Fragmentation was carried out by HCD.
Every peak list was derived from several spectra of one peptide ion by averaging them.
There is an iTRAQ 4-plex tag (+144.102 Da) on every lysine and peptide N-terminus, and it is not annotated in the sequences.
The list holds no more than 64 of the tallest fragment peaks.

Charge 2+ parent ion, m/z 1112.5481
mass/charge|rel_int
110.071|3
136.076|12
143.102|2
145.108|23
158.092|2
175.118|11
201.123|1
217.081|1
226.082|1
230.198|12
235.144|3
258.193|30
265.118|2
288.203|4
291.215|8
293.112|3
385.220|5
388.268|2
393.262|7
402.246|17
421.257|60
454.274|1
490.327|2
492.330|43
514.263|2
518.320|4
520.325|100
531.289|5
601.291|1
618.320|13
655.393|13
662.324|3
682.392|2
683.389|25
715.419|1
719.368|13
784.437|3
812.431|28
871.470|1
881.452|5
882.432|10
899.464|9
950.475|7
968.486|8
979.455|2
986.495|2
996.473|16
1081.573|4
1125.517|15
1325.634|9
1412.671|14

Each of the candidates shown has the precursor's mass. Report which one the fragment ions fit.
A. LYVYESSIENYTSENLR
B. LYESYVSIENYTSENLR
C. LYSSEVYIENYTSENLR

It's A: LYVYESSIENYTSENLR. b and y ions that find a matching peak: 18 for A, 14 for B and 12 for C.

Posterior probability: 99%
Explained peaks: 136.076 (immonium Y), 145.108 (cleaved tag), 158.092 (y1-NH3), 175.118 (y1), 201.123 (int. SI), 217.081 (int. ES), 230.198 (a1), 258.193 (b1), 265.118 (int. YT), 288.203 (y2), 293.112 (int. YE), 385.220 (y3-NH3), 393.262 (a2), 402.246 (y3), 421.257 (b2), 492.330 (a3), 514.263 (y4-NH3), 520.325 (b3), 531.289 (y4), 601.291 (y5-NH3), 618.320 (y5), 655.393 (a4), 683.389 (b4), 719.368 (y6), 784.437 (a5), 812.431 (b5), 871.470 (a6), 881.452 (b6-H2O), 882.432 (y7), 899.464 (b6), 968.486 (b7-H2O), 979.455 (y8-NH3), 986.495 (b7), 996.473 (y8), 1081.573 (b8-H2O), 1125.517 (y9), 1325.634 (y11), 1412.671 (y12)